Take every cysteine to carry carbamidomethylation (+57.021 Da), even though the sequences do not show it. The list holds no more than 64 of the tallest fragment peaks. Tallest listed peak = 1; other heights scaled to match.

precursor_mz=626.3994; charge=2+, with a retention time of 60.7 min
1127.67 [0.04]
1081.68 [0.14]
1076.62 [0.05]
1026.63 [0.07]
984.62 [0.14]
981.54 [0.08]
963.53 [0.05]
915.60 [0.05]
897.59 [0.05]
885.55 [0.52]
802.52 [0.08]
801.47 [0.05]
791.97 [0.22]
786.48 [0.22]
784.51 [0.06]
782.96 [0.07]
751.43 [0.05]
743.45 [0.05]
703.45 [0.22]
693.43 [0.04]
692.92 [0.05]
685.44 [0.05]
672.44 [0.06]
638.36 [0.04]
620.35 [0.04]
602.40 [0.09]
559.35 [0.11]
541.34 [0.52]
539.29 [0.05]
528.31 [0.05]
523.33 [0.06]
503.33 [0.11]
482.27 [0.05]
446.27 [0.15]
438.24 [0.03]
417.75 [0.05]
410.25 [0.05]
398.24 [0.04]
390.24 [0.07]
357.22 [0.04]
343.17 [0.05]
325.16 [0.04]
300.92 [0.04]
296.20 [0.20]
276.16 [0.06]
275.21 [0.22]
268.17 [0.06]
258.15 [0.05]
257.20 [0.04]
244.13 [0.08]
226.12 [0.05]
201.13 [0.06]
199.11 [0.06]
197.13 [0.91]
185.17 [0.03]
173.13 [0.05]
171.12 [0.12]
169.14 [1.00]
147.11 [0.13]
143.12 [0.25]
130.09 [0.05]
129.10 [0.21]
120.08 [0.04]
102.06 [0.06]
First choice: GLPVVNLLGIEK [firm]
Modifications: none
Chemical formula: C58H102N14O16
Mass error: +19.5 ppm
Share of listed intensity explained: 42%
Bonds covered: 9 of 11
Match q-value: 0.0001
From protein: DNA gyrase subunit A (gyrA, A0A2X0Q2P5)
Residues: 583-594
Neutral mass: 1250.784 Da
Order not fixed by the main ion series: G1-L2, G9-I10
Fragment assignments: 102.06 = E immonium, 129.10 = y1-H2O, 130.09 = y1-NH3, 143.12 = a2, 147.11 = y1, 171.12 = b2, 258.15 = y2-H2O, 268.17 = b3, 276.16 = y2, 296.20 = PVV internal, 398.24 = NLLG internal, 410.25 = PVVN internal, 446.27 = y4, 523.33 = PVVNL internal, 541.34 = y10++, 559.35 = y5, 672.44 = y6, 693.43 = b7, 786.48 = y7, 885.55 = y8, 984.62 = y9, 1081.68 = y10

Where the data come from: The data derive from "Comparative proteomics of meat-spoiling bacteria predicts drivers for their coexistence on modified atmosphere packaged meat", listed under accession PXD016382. The sample: material: bacterial cells; medium: meat simulation medium; time: exponential growth phase. Protease for the digest: trypsin. Spectra were acquired by HCD fragmentation; the instrument was Q Exactive HF-X.